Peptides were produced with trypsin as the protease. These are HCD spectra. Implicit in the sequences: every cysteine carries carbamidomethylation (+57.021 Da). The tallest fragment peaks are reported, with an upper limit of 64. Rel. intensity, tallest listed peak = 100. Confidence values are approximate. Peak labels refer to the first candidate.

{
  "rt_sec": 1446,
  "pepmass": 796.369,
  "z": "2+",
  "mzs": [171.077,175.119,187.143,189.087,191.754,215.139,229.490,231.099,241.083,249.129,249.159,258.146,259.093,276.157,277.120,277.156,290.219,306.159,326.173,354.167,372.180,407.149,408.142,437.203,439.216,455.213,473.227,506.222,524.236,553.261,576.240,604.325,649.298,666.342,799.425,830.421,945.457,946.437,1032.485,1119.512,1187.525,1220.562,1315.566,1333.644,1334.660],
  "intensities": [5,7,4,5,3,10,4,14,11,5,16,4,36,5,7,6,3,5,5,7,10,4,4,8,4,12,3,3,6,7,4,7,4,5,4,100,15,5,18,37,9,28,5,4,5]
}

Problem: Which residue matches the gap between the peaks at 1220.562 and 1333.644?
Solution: The distance between the peaks is 113.082, which fits the residue mass of leucine or isoleucine (L/I), 113.084.

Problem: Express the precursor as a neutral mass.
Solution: Subtract 1.00728 from the m/z and multiply the result by 2: 1590.723 Da.

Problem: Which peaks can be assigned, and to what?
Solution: 175.119 y1 +R, 306.159 y2 +M, 604.325 y5 +GQI, 830.421 y7 +PE, 945.457 y8 +D, 1032.485 y9 +S, 1119.512 y10 +S, 1220.562 y11 +T, 1333.644 y12 +L, 259.093 b2 +EE, 372.180 b3 +L, 473.227 b4 +T, 241.083 b2-18, 354.167 b3-18, 455.213 b4-18, 231.099 a2, 171.077 internal TS-18, 187.143 internal LT-28, 189.087 internal TS, 215.139 internal LT

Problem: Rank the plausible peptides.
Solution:
* EELTSSDPEGQIMR [99%]

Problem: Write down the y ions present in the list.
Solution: y1, y2, y5, y7, y8, y9, y10, y11 and y12.

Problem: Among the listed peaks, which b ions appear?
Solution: b2, b3 and b4.

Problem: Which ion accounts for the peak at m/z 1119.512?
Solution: The peak at m/z 1119.512 comes from y10, that is, the last 10 residues (SSDPEGQIMR), charge 1+.